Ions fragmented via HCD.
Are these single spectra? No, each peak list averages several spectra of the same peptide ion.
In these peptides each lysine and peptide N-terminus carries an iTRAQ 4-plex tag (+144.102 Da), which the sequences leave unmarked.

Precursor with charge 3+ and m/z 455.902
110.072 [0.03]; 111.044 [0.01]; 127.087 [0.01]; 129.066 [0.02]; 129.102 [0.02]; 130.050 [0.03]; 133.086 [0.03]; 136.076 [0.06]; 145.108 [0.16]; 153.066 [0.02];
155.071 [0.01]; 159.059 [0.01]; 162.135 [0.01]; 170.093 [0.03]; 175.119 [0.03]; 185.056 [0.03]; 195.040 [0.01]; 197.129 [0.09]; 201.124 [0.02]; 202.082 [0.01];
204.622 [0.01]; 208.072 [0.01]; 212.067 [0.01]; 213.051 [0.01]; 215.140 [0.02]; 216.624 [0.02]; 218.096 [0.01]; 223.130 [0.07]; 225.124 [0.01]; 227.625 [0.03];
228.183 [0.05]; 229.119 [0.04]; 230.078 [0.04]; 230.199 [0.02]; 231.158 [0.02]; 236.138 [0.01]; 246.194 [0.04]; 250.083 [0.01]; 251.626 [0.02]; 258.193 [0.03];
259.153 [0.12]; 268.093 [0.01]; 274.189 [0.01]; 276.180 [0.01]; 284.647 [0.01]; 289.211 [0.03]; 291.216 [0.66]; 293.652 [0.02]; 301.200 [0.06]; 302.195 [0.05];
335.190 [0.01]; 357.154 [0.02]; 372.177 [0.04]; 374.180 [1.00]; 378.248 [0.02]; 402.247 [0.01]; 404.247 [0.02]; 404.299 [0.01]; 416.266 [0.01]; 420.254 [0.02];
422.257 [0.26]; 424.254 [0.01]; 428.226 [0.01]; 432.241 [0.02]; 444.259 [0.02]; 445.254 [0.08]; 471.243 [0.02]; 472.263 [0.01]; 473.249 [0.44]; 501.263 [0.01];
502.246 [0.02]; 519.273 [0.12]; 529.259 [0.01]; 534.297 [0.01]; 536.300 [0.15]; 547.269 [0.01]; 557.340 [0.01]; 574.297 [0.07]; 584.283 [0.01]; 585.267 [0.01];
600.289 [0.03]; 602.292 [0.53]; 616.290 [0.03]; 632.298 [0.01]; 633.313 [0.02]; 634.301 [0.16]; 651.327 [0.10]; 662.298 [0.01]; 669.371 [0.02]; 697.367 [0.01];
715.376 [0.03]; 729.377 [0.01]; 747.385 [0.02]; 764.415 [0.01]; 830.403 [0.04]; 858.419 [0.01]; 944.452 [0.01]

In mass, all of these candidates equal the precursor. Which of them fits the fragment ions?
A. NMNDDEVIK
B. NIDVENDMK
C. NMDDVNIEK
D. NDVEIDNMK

Candidate D: NDVEIDNMK. Matching b and y ions: 3 for A, 6 for B, 3 for C and 12 for D.

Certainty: 99%
Peaks accounted for:
| m/z | ion |
|---|---|
| 145.108 | tag ion |
| 201.124 | int VE-CO |
| 202.082 | int DN-CO |
| 229.119 | int VE |
| 230.078 | int DN |
| 231.158 | a1 |
| 259.153 | b1 |
| 274.189 | y1-NH3 |
| 291.216 | y1 |
| 357.154 | b2-NH3 |
| 374.180 | b2 |
| 404.247 | y2-H2O |
| 422.257 | y2 |
| 445.254 | a3 |
| 473.249 | b3 |
| 519.273 | y3-NH3 |
| 536.300 | y3 |
| 574.297 | a4 |
| 584.283 | b4-H2O |
| 585.267 | b4-NH3 |
| 602.292 | b4 |
| 633.313 | y4-H2O |
| 634.301 | y4-NH3 |
| 651.327 | y4 |
| 697.367 | b5-H2O |
| 715.376 | b5 |
| 747.385 | y5-NH3 |
| 764.415 | y5 |
| 830.403 | b6 |
| 944.452 | b7 |